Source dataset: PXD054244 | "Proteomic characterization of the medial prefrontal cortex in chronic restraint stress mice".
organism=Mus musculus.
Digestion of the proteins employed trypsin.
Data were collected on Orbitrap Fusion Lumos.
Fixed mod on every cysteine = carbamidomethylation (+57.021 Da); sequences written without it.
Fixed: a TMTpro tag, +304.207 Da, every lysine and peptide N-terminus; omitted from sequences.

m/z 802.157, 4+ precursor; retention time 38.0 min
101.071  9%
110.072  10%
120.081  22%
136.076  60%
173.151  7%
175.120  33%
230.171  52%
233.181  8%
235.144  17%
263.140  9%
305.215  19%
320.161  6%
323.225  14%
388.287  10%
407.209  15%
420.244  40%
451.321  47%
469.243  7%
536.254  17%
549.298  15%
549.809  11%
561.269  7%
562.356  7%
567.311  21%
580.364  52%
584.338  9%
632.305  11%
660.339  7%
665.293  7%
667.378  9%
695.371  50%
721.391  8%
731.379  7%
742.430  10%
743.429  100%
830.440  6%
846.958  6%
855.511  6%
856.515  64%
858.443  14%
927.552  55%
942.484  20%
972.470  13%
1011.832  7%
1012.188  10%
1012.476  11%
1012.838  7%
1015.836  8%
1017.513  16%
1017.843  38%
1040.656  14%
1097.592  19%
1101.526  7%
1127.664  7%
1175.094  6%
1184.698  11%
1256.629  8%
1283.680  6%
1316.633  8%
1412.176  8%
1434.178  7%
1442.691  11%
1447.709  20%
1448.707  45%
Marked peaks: 175.120 -> y1; 407.209 -> y3; 536.254 -> y4; 665.293 -> y5; 1097.592 -> y6; 549.298 -> y6++; 1283.680 -> y8; 420.244 -> b1; 567.311 -> b2; 695.371 -> b3; 858.443 -> b4; 972.470 -> b5; 1101.526 -> b6; 667.378 -> a3; 830.440 -> a4; 101.071 -> immonium Q; 120.081 -> immonium F; 136.076 -> immonium Y; 305.215 -> tag ion
Matches:
#1 DFQYNEEEMKADKEEMTR	confident, 99%
Elemental formula: C119[13C]21H220N28[15N]6O46S2; Backbone bonds with an ion: 12 of 17; Protein: V-type proton ATPase subunit C 1 (Atp6v1c1, Q9Z1G3); Location: 250-267; Observed mass: 3204.599 Da